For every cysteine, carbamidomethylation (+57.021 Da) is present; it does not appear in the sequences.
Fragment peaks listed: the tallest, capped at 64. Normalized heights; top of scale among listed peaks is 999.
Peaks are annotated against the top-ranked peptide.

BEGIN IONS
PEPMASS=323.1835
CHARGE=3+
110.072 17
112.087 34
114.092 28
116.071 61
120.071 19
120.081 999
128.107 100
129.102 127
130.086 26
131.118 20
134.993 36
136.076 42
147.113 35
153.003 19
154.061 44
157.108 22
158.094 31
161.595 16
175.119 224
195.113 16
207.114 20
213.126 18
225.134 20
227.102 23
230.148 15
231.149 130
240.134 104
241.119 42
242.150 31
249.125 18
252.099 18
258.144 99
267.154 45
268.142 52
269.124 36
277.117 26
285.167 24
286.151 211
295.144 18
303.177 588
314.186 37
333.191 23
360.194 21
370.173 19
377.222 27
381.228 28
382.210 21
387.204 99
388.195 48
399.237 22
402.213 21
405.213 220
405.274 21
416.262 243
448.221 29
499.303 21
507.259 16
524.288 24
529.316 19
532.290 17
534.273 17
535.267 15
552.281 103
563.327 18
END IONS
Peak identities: [(175.119, "y1 +R"), (303.177, "y2 +Q"), (416.262, "y3 +L"), (563.327, "y4 +F"), (258.144, "b2 +KE"), (405.213, "b3 +F"), (552.281, "b4 +F"), (157.108, "y1-H2O"), (158.094, "y1-NH3"), (285.167, "y2-H2O"), (286.151, "y2-NH3"), (399.237, "y3-NH3"), (240.134, "b2-H2O"), (241.119, "b2-NH3"), (387.204, "b3-H2O"), (534.273, "b4-H2O"), (230.148, "a2"), (377.222, "a3"), (524.288, "a4"), (242.150, "int(LQ)"), (249.125, "int(EF-CO)"), (277.117, "int(EF)"), (295.144, "int(FF)"), (112.087, "imm(R-NH3)"), (120.081, "imm(F)")]
Best candidate: KEFFLQR [0.99]
Molecular formula: C46H70N12O11
Calculated mass: 966.5287 Da
Matched intensity: 71%
Bond coverage: 5 of 6
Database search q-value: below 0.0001
Observed mass: 966.529 Da
Residues the ladder does not order: K1-E2

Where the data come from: Species of origin: Homo sapiens. The sample: material: integrin adhesion complexes from keratinocytes; time: 72 h culture; extract: DTBP-crosslinked integrin adhesion complex isolation, in-gel trypsin digestion. Protein digestion was performed with trypsin. Spectrometer: Q Exactive HF.